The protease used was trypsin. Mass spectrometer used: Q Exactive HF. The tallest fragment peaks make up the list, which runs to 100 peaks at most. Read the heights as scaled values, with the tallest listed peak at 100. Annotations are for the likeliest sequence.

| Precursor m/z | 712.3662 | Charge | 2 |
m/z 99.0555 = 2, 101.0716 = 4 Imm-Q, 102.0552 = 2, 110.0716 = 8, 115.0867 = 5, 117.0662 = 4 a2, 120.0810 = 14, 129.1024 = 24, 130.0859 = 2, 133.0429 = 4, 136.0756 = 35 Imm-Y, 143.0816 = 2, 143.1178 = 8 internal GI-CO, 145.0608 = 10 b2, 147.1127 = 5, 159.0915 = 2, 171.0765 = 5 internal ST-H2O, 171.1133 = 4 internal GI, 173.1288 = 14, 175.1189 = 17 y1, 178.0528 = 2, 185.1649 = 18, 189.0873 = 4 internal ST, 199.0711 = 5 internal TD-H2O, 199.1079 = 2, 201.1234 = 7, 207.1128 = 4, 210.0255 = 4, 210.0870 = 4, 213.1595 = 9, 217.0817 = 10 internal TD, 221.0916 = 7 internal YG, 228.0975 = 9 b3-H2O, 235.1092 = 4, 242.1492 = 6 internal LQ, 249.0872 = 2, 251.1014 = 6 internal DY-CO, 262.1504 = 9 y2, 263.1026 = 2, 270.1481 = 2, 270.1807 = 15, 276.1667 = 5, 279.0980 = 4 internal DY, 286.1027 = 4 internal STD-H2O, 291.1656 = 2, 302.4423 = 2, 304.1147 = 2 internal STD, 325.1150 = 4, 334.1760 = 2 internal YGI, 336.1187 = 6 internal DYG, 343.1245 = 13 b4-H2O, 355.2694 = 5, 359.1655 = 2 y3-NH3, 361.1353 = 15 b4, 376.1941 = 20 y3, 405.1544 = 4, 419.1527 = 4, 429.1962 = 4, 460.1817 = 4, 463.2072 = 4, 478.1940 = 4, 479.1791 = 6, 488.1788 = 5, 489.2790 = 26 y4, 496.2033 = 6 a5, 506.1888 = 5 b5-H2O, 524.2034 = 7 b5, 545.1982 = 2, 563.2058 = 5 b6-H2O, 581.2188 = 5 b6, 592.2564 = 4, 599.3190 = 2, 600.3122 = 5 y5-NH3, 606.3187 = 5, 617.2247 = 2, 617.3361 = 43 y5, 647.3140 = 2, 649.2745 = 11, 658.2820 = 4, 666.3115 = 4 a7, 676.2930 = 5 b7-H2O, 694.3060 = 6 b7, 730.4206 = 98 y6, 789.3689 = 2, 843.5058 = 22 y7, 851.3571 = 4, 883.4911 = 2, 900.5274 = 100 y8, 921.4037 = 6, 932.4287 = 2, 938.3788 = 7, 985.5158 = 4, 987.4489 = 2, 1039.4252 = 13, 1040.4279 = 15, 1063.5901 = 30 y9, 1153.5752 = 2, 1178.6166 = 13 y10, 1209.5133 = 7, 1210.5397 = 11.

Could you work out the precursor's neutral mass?
With 1.00728 as the proton mass, (m/z − 1.00728) × 2 = 1422.718 Da.

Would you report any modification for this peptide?
None.

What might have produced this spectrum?
GSTDYGILQINSR (firm, 99%)

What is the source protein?
Lysozyme C (LYZ, P00698, Gallus gallus), residues 67 to 79.